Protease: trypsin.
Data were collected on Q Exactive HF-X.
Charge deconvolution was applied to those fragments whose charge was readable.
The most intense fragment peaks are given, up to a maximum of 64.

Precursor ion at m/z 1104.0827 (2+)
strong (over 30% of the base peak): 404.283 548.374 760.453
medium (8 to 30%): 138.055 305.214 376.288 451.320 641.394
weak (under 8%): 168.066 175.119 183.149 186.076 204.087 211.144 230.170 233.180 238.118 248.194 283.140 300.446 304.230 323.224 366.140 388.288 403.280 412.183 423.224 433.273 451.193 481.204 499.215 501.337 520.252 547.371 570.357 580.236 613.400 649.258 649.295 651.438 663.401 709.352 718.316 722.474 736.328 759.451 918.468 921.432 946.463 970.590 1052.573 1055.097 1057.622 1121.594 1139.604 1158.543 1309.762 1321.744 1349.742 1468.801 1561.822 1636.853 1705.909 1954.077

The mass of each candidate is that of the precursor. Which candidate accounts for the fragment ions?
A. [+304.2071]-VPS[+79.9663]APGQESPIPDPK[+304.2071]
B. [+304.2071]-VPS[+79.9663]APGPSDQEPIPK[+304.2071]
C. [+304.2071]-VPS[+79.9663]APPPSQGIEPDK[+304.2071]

Candidate A, [+304.2071]-VPS[+79.9663]APGQESPIPDPK[+304.2071]. Number of matched b and y ions: 9 for A, 5 for B and 5 for C.

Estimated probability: 0.99
Fragment assignments: 183.149 internal PI-CO, 211.144 internal PI, 283.140 internal PGQ, 305.214 cleaved tag, 376.288 a1, 404.283 b1, 412.183 internal PGQE, 423.224 internal PIPD, 451.320 y1, 499.215 internal PGQES, 501.337 b2, 548.374 y2, 570.357 b3-H3PO4, 641.394 b4-H3PO4, 663.401 y3, 760.453 y4, 970.590 y6, 1052.573 b8-H3PO4, 1055.097 parent-H3PO4++, 1057.622 y7, 1139.604 b9-H3PO4, 1349.742 b11-H3PO4, 1468.801 y11, 1561.822 b13-H3PO4, 1705.909 y14-H3PO4